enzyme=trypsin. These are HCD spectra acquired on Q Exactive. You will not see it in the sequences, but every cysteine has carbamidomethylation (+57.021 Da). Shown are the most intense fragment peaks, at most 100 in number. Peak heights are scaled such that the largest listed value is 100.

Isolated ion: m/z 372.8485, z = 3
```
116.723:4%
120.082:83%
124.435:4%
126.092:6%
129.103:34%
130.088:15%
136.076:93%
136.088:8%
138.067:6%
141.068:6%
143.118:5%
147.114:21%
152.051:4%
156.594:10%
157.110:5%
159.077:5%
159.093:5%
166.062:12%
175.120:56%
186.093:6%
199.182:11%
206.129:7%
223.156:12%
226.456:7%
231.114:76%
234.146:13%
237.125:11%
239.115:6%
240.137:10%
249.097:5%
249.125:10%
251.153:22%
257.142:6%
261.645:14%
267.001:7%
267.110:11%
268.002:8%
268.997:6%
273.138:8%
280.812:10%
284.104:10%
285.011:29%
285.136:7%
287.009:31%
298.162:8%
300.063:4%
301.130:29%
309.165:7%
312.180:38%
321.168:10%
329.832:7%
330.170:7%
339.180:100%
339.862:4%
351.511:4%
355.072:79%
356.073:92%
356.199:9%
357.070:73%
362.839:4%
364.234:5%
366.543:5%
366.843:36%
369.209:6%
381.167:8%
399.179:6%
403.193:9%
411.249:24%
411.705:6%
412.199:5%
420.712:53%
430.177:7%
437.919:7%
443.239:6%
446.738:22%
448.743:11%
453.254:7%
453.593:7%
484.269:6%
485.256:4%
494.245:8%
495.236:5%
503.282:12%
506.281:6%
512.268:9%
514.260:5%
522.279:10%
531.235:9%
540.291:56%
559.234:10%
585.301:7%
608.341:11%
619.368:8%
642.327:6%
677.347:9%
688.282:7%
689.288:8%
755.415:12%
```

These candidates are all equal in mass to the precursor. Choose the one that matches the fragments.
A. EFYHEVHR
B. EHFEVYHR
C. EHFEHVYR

A (EFYHEVHR). b and y ions matched: 10 for A, 5 for B and 3 for C.

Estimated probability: 0.99
Annotated peaks:
m/z 120.082: imm. F
m/z 136.076: imm. Y
m/z 156.594: y2^2
m/z 157.110: y1-H2O
m/z 175.120: y1
m/z 206.129: y3^2
m/z 226.456: y5^3
m/z 249.125: a2
m/z 261.645: y4-H2O^2
m/z 280.812: y6^3
m/z 312.180: y2
m/z 329.832: y7^3
m/z 330.170: y5-H2O^2
m/z 339.180: y5^2
m/z 366.843: precursor-H2O^3
m/z 411.249: y3
m/z 411.705: y6-H2O^2
m/z 412.199: y6-NH3^2
m/z 420.712: y6^2
m/z 430.177: internal YHE
m/z 494.245: y7^2
m/z 522.279: y4-H2O
m/z 540.291: y4
m/z 559.234: b4-H2O
m/z 677.347: y5
m/z 688.282: b5-H2O